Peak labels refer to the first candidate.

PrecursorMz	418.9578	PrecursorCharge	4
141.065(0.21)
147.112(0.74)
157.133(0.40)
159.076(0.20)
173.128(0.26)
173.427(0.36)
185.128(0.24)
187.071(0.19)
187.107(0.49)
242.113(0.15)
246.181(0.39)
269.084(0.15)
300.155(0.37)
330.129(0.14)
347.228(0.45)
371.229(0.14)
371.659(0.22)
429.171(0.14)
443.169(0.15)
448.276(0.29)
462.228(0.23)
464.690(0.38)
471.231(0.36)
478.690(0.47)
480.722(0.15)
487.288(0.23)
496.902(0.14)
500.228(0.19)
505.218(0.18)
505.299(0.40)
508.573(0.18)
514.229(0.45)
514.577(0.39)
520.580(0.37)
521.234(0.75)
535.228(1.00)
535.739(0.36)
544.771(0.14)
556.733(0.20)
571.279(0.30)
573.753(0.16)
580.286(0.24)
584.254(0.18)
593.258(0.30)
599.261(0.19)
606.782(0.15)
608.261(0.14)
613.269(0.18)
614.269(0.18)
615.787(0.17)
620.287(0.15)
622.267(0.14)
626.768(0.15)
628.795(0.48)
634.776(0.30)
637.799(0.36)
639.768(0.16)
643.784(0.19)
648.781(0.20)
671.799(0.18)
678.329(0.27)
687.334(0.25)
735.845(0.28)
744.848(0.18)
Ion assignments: 147.112 (y1 +K), 246.181 (y2 +V), 347.228 (y3 +T), 448.276 (y4 +T), 505.299 (y5 +G), 471.231 (y9++), 544.771 (y10++ +F), 580.286 (y11++ +A), 637.799 (y12++ +D), 687.334 (y13++ +V), 744.848 (y14++ +D), 185.128 (b2 +LA), 300.155 (b3 +D), 487.288 (y5-H2O), 462.228 (y9-H2O++), 571.279 (y11-H2O++), 628.795 (y12-H2O++), 678.329 (y13-H2O++), 735.845 (y14-H2O++), 157.133 (a2), 330.129 (internal DVD)
Matches:
#1 LADVDAFLGEVGTTVK plus a calcium ion in place of two protons (+37.947 Da), site not determined (confidence 0.90)
From protein: Glucan-binding YG repeat protein (ABID13_002364, A0ABV2FXG7) | Protein positions: 485-500 | Neutral mass: 1671.802 Da

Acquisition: Conditions of this sample: material: cell lysate; treatment: vehicle (DMSO); time: 4 h. The proteins were cleaved with trypsin. Run on Orbitrap Fusion.